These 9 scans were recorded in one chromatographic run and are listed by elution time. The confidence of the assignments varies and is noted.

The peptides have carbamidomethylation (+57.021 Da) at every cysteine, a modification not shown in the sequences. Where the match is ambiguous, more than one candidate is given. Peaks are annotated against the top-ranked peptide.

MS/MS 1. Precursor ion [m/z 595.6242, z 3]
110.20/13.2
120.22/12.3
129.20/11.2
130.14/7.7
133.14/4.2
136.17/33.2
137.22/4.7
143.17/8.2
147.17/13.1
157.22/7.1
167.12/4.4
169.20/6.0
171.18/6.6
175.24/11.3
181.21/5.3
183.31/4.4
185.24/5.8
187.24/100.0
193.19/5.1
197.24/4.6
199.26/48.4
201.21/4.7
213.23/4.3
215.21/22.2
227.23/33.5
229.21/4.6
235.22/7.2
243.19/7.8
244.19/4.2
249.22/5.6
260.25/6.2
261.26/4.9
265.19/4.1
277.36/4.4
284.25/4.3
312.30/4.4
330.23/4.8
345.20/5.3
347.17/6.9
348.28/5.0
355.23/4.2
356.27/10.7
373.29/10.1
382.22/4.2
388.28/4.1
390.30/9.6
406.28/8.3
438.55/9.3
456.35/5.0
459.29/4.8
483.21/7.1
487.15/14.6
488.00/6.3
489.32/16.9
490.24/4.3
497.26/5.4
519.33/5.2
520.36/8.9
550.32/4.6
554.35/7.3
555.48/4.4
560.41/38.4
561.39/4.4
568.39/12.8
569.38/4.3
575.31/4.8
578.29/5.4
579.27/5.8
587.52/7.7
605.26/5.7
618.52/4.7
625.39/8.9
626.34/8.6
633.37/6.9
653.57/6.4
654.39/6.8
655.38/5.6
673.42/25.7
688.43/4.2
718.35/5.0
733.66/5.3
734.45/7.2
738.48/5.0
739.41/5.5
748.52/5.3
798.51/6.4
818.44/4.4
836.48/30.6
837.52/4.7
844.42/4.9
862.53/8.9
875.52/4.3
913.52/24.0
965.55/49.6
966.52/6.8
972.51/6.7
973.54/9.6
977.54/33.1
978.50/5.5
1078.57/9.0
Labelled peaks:
- 175.24: y1 +R
- 554.35: y4 +HLE
- 625.39: y5 +A
- 738.48: y6 +I
- 875.52: y7 +H
- 438.55: y7^2
- 972.51: y8 +P
- 487.15: y8^2
- 560.41: y9^2 +F
- 489.32: y12^3 +CAD
- 129.20: a2
- 110.20: immonium H
- 120.22: immonium F
- 136.17: immonium Y
Sequences that fit:
1. VGYCADFPHIAHLER - 99%
Mods: only the fixed ones; Calculated monoisotopic mass: 1783.8464 Da; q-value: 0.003

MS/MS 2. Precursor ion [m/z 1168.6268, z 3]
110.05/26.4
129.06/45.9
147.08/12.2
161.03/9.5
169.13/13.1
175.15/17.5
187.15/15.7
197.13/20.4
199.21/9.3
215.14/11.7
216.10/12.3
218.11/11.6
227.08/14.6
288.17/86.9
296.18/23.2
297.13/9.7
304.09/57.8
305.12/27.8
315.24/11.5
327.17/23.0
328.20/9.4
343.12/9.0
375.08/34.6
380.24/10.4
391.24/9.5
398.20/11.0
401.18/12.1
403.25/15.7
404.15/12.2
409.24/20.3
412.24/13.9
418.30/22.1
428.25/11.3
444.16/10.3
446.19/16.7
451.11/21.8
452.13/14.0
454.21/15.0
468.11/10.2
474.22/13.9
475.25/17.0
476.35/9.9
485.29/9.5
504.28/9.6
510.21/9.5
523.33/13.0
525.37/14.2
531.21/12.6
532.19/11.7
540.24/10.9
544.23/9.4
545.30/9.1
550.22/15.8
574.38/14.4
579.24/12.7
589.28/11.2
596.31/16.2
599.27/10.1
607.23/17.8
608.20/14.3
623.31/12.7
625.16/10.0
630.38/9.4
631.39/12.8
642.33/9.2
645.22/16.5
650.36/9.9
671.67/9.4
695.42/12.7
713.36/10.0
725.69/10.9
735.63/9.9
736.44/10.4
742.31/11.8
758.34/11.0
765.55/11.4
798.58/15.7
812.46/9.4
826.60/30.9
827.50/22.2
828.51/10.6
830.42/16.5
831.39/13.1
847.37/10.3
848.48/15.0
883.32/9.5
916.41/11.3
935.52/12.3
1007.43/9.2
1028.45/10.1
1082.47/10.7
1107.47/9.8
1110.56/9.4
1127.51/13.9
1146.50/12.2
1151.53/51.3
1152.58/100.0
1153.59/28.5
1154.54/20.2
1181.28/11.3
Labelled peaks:
- 147.08: y1 +K
- 218.11: y2 +A
- 418.30: y4 +LS
- 630.38: y6 +VI
- 826.60: y8 +PV
- 1152.58: y11 +PTK
- 304.09: b3 +GMD
- 403.25: b4 +V
- 474.22: b5 +A
- 589.28: b6 +D
- 830.42: b8 +KI
- 523.33: b10^2 +SQ
- 847.37: b16^2
- 129.06: y1-18
- 288.17: y3-17
- 1028.45: b10-17
- 1127.51: b11-17 or b21^2
- 110.05: immonium H
- 1153.59: y11 isotope
Sequences that fit:
1. GMDVADKISQVPTHDVGPYQNVPTKPVVILSAK - 99%
Mods: none; Calculated monoisotopic mass: 3502.8494 Da; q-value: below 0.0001

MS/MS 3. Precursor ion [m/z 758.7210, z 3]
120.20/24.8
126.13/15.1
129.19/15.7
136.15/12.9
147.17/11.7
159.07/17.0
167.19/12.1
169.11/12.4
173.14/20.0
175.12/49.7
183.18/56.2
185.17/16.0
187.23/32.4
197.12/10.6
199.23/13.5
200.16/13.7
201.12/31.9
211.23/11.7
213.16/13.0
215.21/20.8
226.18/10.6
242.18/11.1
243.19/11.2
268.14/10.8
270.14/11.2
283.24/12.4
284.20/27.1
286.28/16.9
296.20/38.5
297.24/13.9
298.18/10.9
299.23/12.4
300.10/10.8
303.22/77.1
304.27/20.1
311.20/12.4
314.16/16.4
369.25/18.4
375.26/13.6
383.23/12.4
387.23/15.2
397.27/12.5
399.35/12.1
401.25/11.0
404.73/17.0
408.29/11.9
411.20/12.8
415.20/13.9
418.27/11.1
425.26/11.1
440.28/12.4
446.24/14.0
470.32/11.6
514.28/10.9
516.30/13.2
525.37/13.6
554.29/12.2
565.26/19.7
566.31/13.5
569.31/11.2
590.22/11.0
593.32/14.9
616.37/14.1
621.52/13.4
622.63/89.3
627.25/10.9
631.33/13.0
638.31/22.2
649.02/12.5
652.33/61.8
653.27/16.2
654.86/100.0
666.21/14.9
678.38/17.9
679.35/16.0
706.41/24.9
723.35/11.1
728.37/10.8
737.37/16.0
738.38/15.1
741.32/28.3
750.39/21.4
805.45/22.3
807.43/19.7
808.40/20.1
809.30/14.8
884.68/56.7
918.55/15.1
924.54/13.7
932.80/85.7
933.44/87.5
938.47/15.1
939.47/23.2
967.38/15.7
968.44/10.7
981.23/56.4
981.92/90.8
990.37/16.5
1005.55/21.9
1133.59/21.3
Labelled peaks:
- 175.12: y1 +R
- 303.22: y2 +K
- 418.27: y3 +D
- 565.26: y4 +F
- 678.38: y5 +L
- 807.43: y6 +E
- 938.47: y7 +M
- 932.80: y17^2
- 981.23: y18^2 +P
- 201.12: b2 +VT
- 314.16: b3 +L
- 411.20: b4 +P
- 183.18: b2-18
- 296.20: b3-18
- 173.14: a2
- 286.28: a3 or y2-17
- 120.20: immonium F
Sequences that fit:
1. VTLPPPDTSAAASQMELFDKR - 99%
Mods: none; Calculated monoisotopic mass: 2273.1362 Da; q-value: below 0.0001; Protein match: Putative virion structural protein 8 (SPN3US_0081, G5DEH4)

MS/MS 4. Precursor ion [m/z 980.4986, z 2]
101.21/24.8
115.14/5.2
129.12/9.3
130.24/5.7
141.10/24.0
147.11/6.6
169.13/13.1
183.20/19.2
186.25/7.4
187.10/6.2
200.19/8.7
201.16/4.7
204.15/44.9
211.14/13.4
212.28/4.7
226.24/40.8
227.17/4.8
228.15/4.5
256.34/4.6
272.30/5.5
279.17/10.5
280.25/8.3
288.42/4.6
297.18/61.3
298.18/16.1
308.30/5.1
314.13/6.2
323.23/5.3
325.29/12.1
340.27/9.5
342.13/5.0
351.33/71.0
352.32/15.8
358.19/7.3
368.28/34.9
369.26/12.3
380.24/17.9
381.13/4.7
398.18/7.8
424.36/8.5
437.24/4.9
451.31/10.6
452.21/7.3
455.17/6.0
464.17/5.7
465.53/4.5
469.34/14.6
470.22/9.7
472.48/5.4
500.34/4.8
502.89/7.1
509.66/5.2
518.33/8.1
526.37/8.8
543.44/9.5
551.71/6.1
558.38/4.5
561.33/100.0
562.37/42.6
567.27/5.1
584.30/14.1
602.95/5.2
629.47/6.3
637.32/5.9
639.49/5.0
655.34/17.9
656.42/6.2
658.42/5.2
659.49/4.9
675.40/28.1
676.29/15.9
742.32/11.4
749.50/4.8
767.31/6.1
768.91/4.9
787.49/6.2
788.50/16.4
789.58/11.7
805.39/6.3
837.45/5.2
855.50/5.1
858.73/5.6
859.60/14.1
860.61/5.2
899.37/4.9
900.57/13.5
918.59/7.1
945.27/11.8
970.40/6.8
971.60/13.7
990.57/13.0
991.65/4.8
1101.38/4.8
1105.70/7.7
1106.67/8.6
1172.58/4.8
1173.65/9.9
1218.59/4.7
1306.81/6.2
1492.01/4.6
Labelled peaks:
- 147.11: y1 +K
- 204.15: y2 +G
- 351.33: y3 +F
- 464.17: y4 +I
- 561.33: y5 +P
- 675.40: y6 +N
- 788.50: y7 +I
- 859.60: y8 +A
- 990.57: y9 +M
- 1105.70: y10 +D
- 1218.59: y11 +L
- 945.27: y18^2
- 169.13: b2 +AP
- 297.18: b3 +Q
- 368.28: b4 +A
- 469.34: b5 +T
- 526.37: b6 +G
- 655.34: b7 +E
- 742.32: b8 +S
- 855.50: b9 +L
- 970.40: b10 +D
- 1101.38: b11 +M
- 1172.58: b12 +A
- 129.12: y1-18
- 186.25: y2-18
- 543.44: y5-18
- 658.42: y6-17
- 279.17: b3-18
- 451.31: b5-18
- 637.32: b7-18
- 837.45: b9-18
- 141.10: a2
- 340.27: a4
- 971.60: precursor-18^2
- 352.32: y3 isotope
- 369.26: b4 isotope
- 562.37: y5 isotope
- 656.42: b7 isotope
- 676.29: y6 isotope
- 860.61: y8 isotope
- 991.65: y9 isotope
Sequences that fit:
1. APQATGESLDMAINPIFGK - 99%
Mods: none; Calculated monoisotopic mass: 1958.9772 Da; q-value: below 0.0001; Protein match: Uncharacterized protein (SPN3US_0022, G5DEB5)

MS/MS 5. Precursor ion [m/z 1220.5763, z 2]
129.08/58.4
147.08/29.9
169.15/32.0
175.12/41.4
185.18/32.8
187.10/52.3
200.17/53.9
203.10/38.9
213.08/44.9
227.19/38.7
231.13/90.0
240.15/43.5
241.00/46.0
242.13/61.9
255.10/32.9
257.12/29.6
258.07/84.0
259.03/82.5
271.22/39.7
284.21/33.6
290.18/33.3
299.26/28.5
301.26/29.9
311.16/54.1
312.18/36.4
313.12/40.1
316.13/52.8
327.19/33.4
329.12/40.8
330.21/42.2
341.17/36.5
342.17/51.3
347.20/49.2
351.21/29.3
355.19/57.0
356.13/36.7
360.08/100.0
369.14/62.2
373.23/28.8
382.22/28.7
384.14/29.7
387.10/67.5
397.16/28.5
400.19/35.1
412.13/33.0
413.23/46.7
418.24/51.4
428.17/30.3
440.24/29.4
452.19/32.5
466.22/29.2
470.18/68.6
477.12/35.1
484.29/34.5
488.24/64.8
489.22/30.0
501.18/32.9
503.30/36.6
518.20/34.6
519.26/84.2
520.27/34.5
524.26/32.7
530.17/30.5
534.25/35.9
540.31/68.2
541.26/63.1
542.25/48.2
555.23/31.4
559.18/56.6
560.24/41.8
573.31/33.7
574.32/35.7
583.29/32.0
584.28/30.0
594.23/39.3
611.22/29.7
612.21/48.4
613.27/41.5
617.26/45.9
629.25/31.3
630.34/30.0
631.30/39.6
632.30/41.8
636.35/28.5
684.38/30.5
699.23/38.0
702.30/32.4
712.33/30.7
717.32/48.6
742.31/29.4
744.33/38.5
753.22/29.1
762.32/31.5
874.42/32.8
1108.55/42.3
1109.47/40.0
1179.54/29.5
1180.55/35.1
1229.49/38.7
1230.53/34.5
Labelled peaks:
- 147.08: y1 +K
- 347.20: y3 +TV
- 418.24: y4 +A
- 519.26: y5 +T
- 632.30: y6 +I
- 231.13: b2 +TE
- 360.08: b3 +E
- 488.24: b4 +Q
- 559.18: b5 +A
- 129.08: y1-18
- 213.08: b2-18
- 470.18: b4-18
- 629.25: b6-17
- 203.10: a2
- 520.27: y5 isotope
Sequences that fit:
1. TEEQASSVEETAASMEQITATVK - 90%
Mods: none; Calculated monoisotopic mass: 2439.1323 Da; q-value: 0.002

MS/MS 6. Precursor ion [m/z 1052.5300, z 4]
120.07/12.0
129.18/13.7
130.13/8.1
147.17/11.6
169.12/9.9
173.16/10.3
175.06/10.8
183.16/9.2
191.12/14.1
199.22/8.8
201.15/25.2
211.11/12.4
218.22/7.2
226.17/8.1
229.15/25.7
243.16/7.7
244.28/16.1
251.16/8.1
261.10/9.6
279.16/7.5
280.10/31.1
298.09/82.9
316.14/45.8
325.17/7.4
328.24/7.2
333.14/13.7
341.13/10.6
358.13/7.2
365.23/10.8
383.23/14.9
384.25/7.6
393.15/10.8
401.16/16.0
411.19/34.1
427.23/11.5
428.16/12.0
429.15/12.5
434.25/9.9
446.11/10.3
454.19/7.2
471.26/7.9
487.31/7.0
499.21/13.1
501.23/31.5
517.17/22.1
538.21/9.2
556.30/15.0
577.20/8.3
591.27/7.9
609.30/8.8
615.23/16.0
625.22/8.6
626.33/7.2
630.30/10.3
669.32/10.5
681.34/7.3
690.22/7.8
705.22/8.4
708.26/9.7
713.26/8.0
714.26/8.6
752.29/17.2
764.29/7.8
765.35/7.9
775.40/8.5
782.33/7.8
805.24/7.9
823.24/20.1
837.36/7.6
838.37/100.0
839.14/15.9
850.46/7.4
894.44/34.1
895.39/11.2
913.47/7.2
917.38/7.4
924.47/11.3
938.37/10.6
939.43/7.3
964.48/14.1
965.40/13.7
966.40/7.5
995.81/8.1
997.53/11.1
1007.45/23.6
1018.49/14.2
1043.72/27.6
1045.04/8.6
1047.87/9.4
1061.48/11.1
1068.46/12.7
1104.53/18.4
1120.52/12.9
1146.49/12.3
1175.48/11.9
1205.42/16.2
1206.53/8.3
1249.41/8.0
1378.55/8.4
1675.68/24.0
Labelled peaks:
- 175.06: y1 +R
- 517.17: y4 +ENV
- 630.30: y5 +L
- 316.14: y5^2
- 850.46: y7 +YG
- 997.53: y8 +F
- 1068.46: y9 +A
- 1205.42: y10 +H
- 1675.68: y16
- 838.37: y16^2
- 924.47: y18^2 +GD
- 1018.49: y20^2 +TS
- 1104.53: y22^2 +TA
- 279.16: b2 +FM
- 625.22: b5 +AQM(+15.99)
- 1045.04: y21-18^2
- 499.21: y8^2 or y4-18
- 1206.53: y10 isotope
Sequences that fit:
1. FMAQM(+15.99)LTHISGDKPVTILTATSGDTGAAVAHAFYGLENVR - 90%
Mods: oxidation on M5; Calculated monoisotopic mass: 4206.0878 Da

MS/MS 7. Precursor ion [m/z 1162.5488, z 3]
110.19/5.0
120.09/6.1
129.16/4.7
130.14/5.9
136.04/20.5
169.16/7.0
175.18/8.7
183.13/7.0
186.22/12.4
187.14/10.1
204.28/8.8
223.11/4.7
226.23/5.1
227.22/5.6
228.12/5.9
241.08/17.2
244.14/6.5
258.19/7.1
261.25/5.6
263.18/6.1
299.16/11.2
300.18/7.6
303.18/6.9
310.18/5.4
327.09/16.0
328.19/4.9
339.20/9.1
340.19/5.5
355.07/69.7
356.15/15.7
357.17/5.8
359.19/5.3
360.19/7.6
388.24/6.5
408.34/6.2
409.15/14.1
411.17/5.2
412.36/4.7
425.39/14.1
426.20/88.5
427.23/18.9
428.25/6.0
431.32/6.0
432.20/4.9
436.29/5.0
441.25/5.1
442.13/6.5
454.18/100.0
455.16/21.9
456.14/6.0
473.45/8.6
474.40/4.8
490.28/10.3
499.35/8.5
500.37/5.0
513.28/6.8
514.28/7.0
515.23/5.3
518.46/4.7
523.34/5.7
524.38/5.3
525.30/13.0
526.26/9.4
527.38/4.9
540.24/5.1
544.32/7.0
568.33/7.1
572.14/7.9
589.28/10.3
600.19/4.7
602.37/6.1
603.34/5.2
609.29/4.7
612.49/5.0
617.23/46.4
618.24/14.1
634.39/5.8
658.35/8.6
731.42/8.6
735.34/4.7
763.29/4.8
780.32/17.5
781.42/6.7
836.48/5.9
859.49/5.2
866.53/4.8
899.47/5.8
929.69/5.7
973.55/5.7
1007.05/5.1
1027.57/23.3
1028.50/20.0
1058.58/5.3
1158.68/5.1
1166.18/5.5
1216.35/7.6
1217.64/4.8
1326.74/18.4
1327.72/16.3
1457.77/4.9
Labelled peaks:
- 303.18: y2 +RK
- 473.45: y4 +GI
- 602.37: y5 +E
- 731.42: y6 +E
- 859.49: y8 +GA
- 1027.57: y10 +PA
- 514.28: y10^2
- 1158.68: y11 +M
- 1326.74: y13 +PA
- 1457.77: y14 +M
- 241.08: b2 +(-17.03)-QE
- 355.07: b3 +N
- 454.18: b4 +V
- 617.23: b5 +Y
- 780.32: b6 +Y
- 223.11: b2-18
- 600.19: b5-17
- 763.29: b6-17
- 327.09: a3
- 426.20: a4
- 589.28: a5
- 110.19: immonium H
- 136.04: immonium Y
- 356.15: b3 isotope
- 455.16: b4 isotope
- 618.24: b5 isotope
- 781.42: b6 isotope
- 1327.72: y13 isotope
Sequences that fit:
1. (-17.03)-QENVYYYITTLNENYHMPAMPAGAEEGIRK - 90%
Mods: cyclisation to pyroglutamate on the N-terminus; Calculated monoisotopic mass: 3484.6068 Da; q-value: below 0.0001

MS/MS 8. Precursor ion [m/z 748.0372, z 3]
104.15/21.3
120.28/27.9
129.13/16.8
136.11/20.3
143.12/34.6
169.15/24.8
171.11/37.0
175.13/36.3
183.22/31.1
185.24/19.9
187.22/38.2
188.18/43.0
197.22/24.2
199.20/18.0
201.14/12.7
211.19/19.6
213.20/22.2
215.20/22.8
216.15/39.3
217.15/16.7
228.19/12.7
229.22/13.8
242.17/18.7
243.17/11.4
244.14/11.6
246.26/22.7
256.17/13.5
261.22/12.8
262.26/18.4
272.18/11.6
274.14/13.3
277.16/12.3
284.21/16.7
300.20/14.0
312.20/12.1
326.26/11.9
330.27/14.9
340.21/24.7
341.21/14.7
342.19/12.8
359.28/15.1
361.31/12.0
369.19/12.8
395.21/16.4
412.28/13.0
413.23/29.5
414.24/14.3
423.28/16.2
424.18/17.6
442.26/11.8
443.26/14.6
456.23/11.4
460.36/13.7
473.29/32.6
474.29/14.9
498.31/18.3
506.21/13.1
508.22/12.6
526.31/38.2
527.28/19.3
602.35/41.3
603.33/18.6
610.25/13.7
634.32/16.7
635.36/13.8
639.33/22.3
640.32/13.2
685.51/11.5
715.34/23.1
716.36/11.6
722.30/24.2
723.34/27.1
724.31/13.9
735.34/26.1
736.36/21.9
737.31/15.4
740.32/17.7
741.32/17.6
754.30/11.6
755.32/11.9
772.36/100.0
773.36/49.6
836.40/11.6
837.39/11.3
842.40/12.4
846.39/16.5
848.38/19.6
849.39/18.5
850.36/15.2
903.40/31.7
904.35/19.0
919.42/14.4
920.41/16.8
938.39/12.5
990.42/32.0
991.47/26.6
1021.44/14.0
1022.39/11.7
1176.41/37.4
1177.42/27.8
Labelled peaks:
- 175.13: y1 +R
- 262.26: y2 +S
- 188.18: y3^2 +L
- 506.21: y4 +M
- 634.32: y5 +Q
- 735.34: y6 +T
- 848.38: y7 +L
- 919.42: y8 +A
- 261.22: b2 +ME
- 754.30: b14^2 or y13^2
- 104.15: immonium M
- 120.28: immonium F
Sequences that fit:
1. MEFSAGLM(+15.99)PLETALTQMLSR - 60%
2. M(+15.99)EFSAGLMPLETALTQMLSR - 30%
The site of the modification is ambiguous.

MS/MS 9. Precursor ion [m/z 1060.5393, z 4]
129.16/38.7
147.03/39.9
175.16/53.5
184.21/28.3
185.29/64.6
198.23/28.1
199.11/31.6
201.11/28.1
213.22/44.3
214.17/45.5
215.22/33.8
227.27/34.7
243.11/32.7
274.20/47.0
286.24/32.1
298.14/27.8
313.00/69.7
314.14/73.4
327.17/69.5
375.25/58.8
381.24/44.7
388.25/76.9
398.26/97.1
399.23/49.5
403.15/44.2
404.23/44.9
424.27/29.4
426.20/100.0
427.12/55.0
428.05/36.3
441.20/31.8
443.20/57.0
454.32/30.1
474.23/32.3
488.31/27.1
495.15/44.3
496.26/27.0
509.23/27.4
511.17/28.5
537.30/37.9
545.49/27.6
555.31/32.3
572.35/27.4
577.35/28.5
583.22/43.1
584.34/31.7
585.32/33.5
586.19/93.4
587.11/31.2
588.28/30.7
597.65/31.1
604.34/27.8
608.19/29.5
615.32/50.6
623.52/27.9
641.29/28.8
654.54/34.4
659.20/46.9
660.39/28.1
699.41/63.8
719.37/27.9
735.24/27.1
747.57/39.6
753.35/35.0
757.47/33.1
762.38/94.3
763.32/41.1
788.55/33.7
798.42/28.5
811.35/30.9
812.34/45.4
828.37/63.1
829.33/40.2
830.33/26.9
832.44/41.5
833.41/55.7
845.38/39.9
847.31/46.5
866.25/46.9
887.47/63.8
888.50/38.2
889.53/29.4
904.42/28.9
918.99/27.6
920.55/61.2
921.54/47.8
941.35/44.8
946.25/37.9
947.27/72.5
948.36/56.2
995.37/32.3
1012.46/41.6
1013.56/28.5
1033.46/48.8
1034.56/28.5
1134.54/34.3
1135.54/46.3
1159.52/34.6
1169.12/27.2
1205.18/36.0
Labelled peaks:
- 147.03: y1 +K
- 388.25: y4 +GAI
- 615.32: y6 +NL
- 762.38: y7 +F
- 833.41: y8 +A
- 920.55: y9 +S
- 1033.46: y10 +L
- 1134.54: y11 +T
- 199.11: b2 +(-17.03)-QS
- 313.00: b3 +N
- 426.20: b4 +L
- 586.19: b5 +C
- 828.37: b7 +LE
- 941.35: b8 +I
- 1012.46: b9 +A
- 587.11: b5 isotope
- 763.32: y7 isotope
- 829.33: b7 isotope
- 1013.56: b9 isotope
- 1034.56: y10 isotope
Sequences that fit:
1. (-17.03)-QSNLCLEIALPTKPLNDVNDENGEIALCTLSAFNLGAIK - 99%
Mods: cyclisation to pyroglutamate on the N-terminus; Calculated monoisotopic mass: 4238.1239 Da; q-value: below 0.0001

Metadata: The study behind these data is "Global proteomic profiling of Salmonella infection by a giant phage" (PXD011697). Taxonomy: Salmonella phage SPN3US. Recorded for this sample: material: cells; medium: M9CA medium with glucose. The proteins underwent trypsin digestion. Instrument for these spectra: Orbitrap Fusion Lumos. Expect fragment mass errors of up to 0.5 m/z.